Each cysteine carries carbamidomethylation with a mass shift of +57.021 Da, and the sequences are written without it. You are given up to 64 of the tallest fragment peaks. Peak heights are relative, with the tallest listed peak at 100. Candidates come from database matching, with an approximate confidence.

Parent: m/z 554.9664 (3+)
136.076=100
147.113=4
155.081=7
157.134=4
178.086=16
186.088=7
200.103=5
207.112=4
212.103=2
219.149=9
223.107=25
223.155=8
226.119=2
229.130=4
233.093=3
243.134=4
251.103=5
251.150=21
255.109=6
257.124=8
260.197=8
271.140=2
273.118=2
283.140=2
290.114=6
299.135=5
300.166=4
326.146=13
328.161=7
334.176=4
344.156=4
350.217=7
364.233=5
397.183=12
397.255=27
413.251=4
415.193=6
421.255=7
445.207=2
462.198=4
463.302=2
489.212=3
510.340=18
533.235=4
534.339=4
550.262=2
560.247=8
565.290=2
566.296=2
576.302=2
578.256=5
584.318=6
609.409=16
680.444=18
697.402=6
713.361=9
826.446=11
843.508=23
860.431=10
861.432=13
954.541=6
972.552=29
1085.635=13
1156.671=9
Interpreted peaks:
  147.113 y(1)
  260.197 y(2)
  397.255 y(3)
  510.340 y(4)
  609.409 y(5)
  680.444 y(6)
  843.508 y(7)
  972.552 y(8)
  1085.635 y(9)
  1156.671 y(10)
  251.103 b(2)
  578.256 b(7)
  954.541 y(8)-H2O
  233.093 b(2)-H2O
  290.114 b(3)-H2O
  489.212 b(6)-H2O
  560.247 b(7)-H2O
  223.107 a(2)
  550.262 a(7)
  186.088 internal GAG
  200.103 internal AGA
  223.155 internal LH-CO
  243.134 internal IE
  251.150 internal LH
  257.124 internal GAGA
  271.140 internal AGAA
  273.118 internal SGAG
  334.176 internal YAV
  350.217 internal VLH
  364.233 internal LHL
  421.255 internal AVLH
  463.302 internal VLHL
  136.076 imm Y
Top candidate: YSGAGAAIEYAVLHLK (0.99)
PTMs: none
Chemical formula: C77H119N19O22
Theoretical neutral mass: 1661.8777 Da
Matched intensity: 69%
Bonds covered: 11 of 15
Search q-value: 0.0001
Protein match: Carbonic anhydrase (KK1_039389, A0A151R9U9)
Organism: Cajanus cajan

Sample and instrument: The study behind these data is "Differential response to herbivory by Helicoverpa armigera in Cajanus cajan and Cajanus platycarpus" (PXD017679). Biological source: Cajanus cajan. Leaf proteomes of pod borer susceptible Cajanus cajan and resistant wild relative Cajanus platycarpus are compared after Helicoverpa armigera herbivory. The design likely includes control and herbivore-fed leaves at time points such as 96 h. Conditions of this sample: material: leaf. The digesting enzyme was trypsin. The mass spectrometer was Q Exactive HF.